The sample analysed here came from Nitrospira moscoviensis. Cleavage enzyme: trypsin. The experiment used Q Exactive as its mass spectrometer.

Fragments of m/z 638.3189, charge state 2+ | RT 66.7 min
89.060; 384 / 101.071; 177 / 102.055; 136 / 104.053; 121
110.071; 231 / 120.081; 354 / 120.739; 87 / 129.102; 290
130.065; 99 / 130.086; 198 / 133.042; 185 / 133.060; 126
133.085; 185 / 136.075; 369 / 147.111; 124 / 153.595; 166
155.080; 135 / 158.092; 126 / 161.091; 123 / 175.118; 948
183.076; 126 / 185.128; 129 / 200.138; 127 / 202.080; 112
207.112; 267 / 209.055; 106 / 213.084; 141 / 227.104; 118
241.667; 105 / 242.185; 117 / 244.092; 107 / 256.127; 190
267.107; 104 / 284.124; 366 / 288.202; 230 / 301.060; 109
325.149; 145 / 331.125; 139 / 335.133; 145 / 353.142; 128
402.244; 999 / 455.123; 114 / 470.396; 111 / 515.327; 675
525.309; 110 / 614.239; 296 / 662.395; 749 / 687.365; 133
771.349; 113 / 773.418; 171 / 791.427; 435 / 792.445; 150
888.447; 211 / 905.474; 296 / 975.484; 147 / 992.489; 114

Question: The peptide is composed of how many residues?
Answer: Length: 11 residues.

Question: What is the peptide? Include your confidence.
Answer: [-17.0265]-QATSNEFINIR (99%)

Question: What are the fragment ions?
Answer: y(1) 175.118, y(2) 288.202, y(3) 402.244, y(4) 515.327, y(5) 662.395, y(7) 905.474, b(2) 183.076, b(3) 284.124, b(6) 614.239, y(1)-NH3 158.092, y(7)-NH3 888.447, y(8)-NH3 975.484, b(4)-H2O 353.142, a(2) 155.080, a(3) 256.127, int. SN 202.080, int. NE 244.092, int. SNE 331.125, immonium Q 101.071, immonium E 102.055, immonium F 120.081

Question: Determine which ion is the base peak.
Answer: The identity of the m/z 402.244 peak is y(3): the last 3 residues (NIR), charge 1+.

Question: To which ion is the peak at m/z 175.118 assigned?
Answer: The ion at m/z 175.118 is y(1), corresponding to the last residue (R), charge 1+.

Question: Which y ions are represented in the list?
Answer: y1, y2, y3, y4, y5 and y7.

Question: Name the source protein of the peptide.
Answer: GDP-mannose 4,6-dehydratase (MUR, A0A0K2GG12), residues 43 to 53.